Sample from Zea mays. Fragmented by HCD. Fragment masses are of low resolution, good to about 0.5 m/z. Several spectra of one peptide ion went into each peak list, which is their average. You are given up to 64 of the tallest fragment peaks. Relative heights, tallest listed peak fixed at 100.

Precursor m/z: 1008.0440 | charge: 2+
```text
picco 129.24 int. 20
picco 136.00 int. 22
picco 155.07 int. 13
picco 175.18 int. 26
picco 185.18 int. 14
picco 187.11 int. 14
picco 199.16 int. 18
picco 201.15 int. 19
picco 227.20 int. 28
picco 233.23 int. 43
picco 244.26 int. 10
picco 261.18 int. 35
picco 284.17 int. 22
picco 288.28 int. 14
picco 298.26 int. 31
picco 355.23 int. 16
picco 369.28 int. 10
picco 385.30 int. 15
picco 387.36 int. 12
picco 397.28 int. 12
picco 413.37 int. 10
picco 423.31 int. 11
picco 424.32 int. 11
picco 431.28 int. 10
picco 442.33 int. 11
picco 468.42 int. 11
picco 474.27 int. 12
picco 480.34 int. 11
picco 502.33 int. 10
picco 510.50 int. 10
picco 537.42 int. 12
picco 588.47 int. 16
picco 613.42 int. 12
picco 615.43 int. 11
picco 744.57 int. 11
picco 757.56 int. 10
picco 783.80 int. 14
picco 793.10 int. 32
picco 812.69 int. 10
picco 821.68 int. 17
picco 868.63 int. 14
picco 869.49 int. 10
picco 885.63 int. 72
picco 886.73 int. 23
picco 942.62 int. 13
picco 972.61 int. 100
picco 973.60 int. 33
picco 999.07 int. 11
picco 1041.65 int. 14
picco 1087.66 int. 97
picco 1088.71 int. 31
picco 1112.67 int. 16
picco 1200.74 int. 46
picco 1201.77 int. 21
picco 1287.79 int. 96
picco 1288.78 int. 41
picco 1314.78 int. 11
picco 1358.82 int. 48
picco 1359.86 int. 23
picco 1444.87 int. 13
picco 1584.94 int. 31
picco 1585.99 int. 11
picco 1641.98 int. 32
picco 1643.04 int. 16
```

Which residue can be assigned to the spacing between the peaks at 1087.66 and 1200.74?
Difference 113.08, in line with leucine or isoleucine (L/I) (residue mass 113.08).

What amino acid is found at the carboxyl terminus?
Arginine, written R.

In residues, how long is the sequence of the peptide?
The peptide has 19 residues.

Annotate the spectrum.
175.18 y1 | 288.28 y2 | 387.36 y3 | 474.27 y4 | 588.47 y5 | 885.63 y8 | 972.61 y9 | 1087.66 y10 | 1200.74 y11 | 1287.79 y12 | 1358.82 y13 | 744.57 y14 2+ | 1584.94 y15 | 793.10 y15 2+ | 1641.98 y16 | 821.68 y16 2+ | 261.18 b2 | 431.28 b4 | 1314.78 b13 | 369.28 y3-H2O | 868.63 y8-NH3 | 812.69 y16-H2O 2+ | 244.26 b2-NH3 | 413.37 b4-H2O | 510.50 b5-H2O | 1112.67 b11-H2O | 233.23 a2 | 999.07 parent-H2O 2+ | 886.73 y8 13C | 973.60 y9 13C | 1088.71 y10 13C | 1201.77 y11 13C | 1288.78 y12 13C | 1359.86 y13 13C | 1585.99 y15 13C | 1643.04 y16 13C

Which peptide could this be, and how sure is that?
FLLGPEASIDSPSLNSVLR [near certain]

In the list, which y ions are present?
y1, y2, y3, y4, y5, y8, y9, y10, y11, y12, y13, y14, y15 and y16.